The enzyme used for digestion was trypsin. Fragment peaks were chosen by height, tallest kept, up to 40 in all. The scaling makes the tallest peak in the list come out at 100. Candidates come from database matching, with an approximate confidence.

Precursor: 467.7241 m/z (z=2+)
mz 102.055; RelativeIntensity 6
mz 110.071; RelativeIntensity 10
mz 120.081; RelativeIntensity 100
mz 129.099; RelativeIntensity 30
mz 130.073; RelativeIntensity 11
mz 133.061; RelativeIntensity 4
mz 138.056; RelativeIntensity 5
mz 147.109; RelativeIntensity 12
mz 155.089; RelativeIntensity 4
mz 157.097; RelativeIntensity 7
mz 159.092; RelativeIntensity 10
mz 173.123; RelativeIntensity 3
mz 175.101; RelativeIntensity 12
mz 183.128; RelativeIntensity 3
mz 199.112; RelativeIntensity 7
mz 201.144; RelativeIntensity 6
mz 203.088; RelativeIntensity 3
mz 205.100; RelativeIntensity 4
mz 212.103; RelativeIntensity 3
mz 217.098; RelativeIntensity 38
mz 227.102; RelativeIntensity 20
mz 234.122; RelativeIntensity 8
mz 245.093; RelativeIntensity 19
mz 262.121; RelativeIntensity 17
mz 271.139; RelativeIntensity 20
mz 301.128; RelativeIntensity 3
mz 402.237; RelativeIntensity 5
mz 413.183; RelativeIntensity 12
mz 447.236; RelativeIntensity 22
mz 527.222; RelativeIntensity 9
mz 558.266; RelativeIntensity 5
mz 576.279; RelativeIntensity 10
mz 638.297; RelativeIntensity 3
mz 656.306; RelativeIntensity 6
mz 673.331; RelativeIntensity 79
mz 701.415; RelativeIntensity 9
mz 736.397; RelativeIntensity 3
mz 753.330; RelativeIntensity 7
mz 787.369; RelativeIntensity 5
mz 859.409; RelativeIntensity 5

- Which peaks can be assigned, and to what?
  447.236	y3
576.279	y4
673.331	y5
787.369	y6
262.121	b2
558.266	y4-H2O
656.306	y5-NH3
245.093	b2-NH3
234.122	a2
212.103	NP internal
227.102	PE internal
301.128	WN internal
413.183	PEW internal
527.222	NPEW internal
102.055	immonium E
120.081	immonium F
159.092	immonium W

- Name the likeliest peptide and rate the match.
  FNPEWNK
Certainty: probable